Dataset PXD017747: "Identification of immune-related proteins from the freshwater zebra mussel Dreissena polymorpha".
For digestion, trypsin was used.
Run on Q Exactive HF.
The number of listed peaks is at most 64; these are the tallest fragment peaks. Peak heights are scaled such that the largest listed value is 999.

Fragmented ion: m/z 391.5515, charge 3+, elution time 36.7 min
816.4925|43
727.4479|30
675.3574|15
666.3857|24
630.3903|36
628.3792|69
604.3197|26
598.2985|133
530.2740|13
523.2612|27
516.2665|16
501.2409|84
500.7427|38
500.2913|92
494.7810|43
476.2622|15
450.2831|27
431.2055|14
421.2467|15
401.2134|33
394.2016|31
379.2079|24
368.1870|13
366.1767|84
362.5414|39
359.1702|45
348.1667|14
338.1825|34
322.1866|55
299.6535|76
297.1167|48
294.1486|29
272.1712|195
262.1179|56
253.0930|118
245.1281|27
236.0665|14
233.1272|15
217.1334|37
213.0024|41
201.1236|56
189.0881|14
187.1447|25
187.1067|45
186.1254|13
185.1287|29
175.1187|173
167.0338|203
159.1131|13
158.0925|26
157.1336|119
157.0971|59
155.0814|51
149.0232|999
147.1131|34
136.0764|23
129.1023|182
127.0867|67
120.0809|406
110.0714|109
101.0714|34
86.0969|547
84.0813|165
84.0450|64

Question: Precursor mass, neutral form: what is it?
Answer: 1171.633 Da [(m/z − 1.00728) × 3].

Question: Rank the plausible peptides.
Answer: SPFNVKVEPR 99%

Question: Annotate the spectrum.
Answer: 120.0809: imm. F, 272.1712: y2, 175.1187: y1, 84.0813: imm. K-NH3, 628.3792: y5, 84.0450: imm. E-H2O, 157.0971: a2, 359.1702: int. PFN, 494.7810: y8²⁺, 362.5414: y9³⁺, 401.2134: y3, 727.4479: y6, 158.0925: y1-NH3, 421.2467: y7²⁺